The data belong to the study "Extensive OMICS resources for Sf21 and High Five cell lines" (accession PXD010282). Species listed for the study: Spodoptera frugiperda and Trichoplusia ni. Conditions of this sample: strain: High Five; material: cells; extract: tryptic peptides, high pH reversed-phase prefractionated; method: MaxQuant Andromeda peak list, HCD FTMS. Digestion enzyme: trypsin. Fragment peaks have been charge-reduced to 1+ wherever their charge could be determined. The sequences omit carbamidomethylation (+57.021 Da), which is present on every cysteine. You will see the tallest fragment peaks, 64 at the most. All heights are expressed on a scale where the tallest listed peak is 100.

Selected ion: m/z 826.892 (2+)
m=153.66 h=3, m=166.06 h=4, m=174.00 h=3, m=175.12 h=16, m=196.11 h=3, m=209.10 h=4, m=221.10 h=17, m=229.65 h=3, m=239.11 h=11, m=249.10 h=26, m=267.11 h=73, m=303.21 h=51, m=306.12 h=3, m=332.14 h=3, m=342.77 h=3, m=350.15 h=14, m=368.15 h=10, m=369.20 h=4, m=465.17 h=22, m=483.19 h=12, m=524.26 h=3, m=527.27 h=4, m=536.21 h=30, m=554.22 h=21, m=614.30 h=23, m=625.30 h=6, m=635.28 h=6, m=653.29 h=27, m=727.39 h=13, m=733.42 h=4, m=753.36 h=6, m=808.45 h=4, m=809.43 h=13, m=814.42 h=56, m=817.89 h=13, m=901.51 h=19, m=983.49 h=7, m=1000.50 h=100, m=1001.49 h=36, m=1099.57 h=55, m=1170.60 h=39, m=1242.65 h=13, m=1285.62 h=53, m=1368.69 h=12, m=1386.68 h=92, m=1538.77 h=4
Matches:
1. EHTDAVWSLSSAHGR (confidence 99%)
Calculated mass: 1651.7703 Da
From protein: Striatin-3 (LOC113497250, A0A7E5VW16)
Residues whose order the peaks leave open: E1-H2, S11-A12, H13-G14
Labelled peaks: 175.12 is y1 | 369.20 is y3 | 527.27 is y5 | 614.30 is y6 | 727.39 is y7 | 814.42 is y8 | 1000.50 is y9 | 1099.57 is y10 | 1170.60 is y11 | 1285.62 is y12 | 1386.68 is y13 | 267.11 is b2 | 368.15 is b3 | 483.19 is b4 | 554.22 is b5 | 653.29 is b6 | 983.49 is y9-17 | 1368.69 is y13-18 | 753.36 is y14-18(2+) | 249.10 is b2-18 | 350.15 is b3-18 | 465.17 is b4-18 | 536.21 is b5-18 | 635.28 is b6-18 | 239.11 is a2 | 625.30 is a6 | 817.89 is prec-18(2+) | 209.10 is internal-AH